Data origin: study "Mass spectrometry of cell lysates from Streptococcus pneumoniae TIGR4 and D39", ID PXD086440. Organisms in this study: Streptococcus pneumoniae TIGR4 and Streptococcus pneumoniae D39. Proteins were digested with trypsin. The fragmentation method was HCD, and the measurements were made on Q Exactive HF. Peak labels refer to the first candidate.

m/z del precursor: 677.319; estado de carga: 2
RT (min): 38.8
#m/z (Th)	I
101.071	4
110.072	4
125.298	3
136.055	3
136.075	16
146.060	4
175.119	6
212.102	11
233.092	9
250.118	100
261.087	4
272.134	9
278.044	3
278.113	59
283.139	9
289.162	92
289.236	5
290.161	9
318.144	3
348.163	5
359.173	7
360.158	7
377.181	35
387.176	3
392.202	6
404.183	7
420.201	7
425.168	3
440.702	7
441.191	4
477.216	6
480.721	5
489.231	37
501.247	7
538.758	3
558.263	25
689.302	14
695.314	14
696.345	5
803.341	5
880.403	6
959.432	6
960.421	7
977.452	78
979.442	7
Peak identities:
y1	175.12
y2	289.16
y3	404.18
y4	501.25
y5	558.26
y6	695.31
y6^2	348.16
y8	880.40
y8^2	440.70
y9	977.45
y9^2	489.23
y10^2	538.76
b2	278.11
b3	377.18
y2-NH3	272.13
y9-NH3	960.42
y9-NH3^2	480.72
b2-NH3	261.09
b3-H2O	359.17
b3-NH3	360.16
a2	250.12
PGQ internal	283.14
PGQH internal	420.20
PGQHG internal	477.22
immonium Q	101.07
immonium H	110.07
immonium Y	136.08
First choice: NYVPGQHGPN[Deamidated]NR - near certain
Elemental formula: C57H84N20O19 | Share of listed intensity explained: 85% | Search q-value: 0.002 | Taxon: Streptococcus pneumoniae | Measured neutral mass: 1352.623 Da | Residues whose order the peaks leave open: N1-Y2, G5-Q6